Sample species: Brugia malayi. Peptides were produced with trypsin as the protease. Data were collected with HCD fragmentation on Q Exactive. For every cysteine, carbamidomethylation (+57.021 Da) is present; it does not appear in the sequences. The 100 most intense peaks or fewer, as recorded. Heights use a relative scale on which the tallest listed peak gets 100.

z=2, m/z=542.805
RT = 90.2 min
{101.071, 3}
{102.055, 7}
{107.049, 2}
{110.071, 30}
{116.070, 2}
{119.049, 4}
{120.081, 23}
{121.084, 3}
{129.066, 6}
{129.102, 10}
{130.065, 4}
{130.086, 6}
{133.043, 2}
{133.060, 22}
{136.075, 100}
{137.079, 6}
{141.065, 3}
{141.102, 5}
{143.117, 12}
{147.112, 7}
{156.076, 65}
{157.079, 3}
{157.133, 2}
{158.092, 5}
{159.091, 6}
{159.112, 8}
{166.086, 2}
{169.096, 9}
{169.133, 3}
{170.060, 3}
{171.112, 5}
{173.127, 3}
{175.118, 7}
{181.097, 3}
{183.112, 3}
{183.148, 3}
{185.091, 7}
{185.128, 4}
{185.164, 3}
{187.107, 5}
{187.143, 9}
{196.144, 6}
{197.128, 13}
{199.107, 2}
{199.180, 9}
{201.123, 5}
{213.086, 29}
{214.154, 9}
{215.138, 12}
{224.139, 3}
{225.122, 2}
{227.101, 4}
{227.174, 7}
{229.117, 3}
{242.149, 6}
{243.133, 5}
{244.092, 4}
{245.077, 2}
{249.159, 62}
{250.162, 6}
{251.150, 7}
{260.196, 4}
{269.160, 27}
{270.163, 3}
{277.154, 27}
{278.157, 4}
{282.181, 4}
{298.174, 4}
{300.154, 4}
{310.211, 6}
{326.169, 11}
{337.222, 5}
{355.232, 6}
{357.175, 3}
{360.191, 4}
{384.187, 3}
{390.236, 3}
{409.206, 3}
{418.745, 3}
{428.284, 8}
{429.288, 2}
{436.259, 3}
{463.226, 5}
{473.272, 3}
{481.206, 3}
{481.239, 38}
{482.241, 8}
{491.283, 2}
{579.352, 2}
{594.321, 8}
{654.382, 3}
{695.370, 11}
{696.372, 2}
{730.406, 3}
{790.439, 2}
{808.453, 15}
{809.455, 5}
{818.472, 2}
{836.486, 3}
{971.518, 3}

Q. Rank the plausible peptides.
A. LYLTIPDIH [0.99]

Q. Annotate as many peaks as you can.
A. 136.075 is Y immonium; 156.076 is y1; 249.159 is a2; 481.239 is y4; 110.071 is H immonium; 213.086 is internal PD; 269.160 is y2; 277.154 is b2; 808.453 is y7; 197.128 is internal LT-H2O; 215.138 is internal LT; 326.169 is internal IPD; 695.370 is y6; 187.143 is internal LT-CO; 594.321 is y5; 482.241 is y4 13C; 251.150 is y2-H2O; 185.091 is internal PD-CO; 137.079 is Y immonium 13C; 250.162 is a2 13C; 201.123 is internal DI-CO; 809.455 is y7 13C; 463.226 is y4-H2O; 278.157 is b2 13C; 384.187 is y3; 270.163 is y2 13C; 473.272 is b4-H2O; 229.117 is internal DI; 390.236 is b3; 971.518 is y8; 157.079 is y1 13C; 491.283 is b4; 790.439 is y7-H2O; 696.372 is y6 13C

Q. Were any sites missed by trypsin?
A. None.

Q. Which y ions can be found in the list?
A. y1, y2, y3, y4, y5, y6, y7 and y8.